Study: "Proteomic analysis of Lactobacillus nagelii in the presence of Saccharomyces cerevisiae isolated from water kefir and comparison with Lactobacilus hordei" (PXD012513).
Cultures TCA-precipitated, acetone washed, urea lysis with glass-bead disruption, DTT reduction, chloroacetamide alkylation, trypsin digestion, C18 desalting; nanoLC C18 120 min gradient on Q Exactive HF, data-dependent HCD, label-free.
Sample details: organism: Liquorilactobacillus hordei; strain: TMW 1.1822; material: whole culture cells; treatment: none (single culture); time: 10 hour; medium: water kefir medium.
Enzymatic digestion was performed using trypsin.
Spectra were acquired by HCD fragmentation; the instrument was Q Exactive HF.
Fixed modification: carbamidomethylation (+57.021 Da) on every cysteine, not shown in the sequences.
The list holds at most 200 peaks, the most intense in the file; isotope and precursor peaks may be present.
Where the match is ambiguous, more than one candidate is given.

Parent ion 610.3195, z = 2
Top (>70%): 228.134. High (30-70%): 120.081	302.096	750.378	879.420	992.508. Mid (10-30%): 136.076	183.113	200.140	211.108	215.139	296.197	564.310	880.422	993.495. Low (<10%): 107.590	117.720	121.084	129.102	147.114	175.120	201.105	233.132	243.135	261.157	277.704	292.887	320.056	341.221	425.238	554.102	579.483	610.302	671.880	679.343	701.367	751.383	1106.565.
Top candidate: LNIEADEFLR
Est. probability: 99%
Mods: none
Molecular formula: C54H86N14O18
Monoisotopic mass: 1218.6245 Da
Matched intensity: 66%
Protein match: Transcriptional regulator (BSQ49_00880, A0A3Q8CWW5)
Location: 53-62
Measured neutral mass: 1218.624 Da
Residues whose order the peaks leave open: E7-L9
Peaks accounted for:
175.120  y1 +R
564.310  y4 +EFL
679.343  y5 +D
750.378  y6 +A
879.420  y7 +E
992.508  y8 +I
1106.565  y9 +N
228.134  b2 +LN
341.221  b3 +I
211.108  b2-NH3
200.140  a2
215.139  int. IE-CO
243.135  int. IE
120.081  imm F
121.084  imm F isotope
751.383  y6 isotope
880.422  y7 isotope